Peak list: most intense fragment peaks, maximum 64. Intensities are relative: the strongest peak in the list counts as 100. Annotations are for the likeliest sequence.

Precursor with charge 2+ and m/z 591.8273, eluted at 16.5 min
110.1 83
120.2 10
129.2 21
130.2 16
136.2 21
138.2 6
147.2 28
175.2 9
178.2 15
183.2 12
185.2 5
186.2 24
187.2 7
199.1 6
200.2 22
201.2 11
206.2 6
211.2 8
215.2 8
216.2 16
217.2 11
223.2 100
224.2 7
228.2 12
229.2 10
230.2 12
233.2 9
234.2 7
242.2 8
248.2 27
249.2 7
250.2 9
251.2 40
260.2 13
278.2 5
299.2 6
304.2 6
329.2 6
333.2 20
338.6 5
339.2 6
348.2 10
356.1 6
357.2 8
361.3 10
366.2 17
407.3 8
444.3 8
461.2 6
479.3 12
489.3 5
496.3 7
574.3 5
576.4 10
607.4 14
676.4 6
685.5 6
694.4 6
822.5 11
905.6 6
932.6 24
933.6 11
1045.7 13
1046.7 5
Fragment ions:
129.2: y1-H2O
147.2: y1
223.2: a2
230.2: y2-H2O
233.2: b2-H2O
248.2: y2
251.2: b2
304.2: b5++
348.2: b3-H2O
361.3: y3
366.2: b3
461.2: b4-H2O
479.3: b4
489.3: y4
576.4: y5
607.4: b5
676.4: b6-H2O
694.4: b6
822.5: b7
932.6: y8
933.6: y8 isotope
1045.7: y9
1046.7: y9 isotope
Candidates:
- HIDLQSQLTK, very strong
PTMs: none
Chemical formula: C51H87N15O17
Intensity explained: 46%
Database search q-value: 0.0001
Protein match: Dolichyl-diphosphooligosaccharide--protein glycosyltransferase subunit 1 (Rpn1, A0A7M6UGK8)
Organism: Apis mellifera
Neutral mass: 1181.640 Da

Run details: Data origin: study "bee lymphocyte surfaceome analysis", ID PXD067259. Taxonomy: Apis mellifera. Experimental condition: material: hemocytes; extract: cell-surface tryptic shaving peptides. Proteolysis was carried out with trypsin. Acquired on Orbitrap Exploris 240 with HCD. Low-resolution MS/MS; allow 0.5 m/z on fragment masses.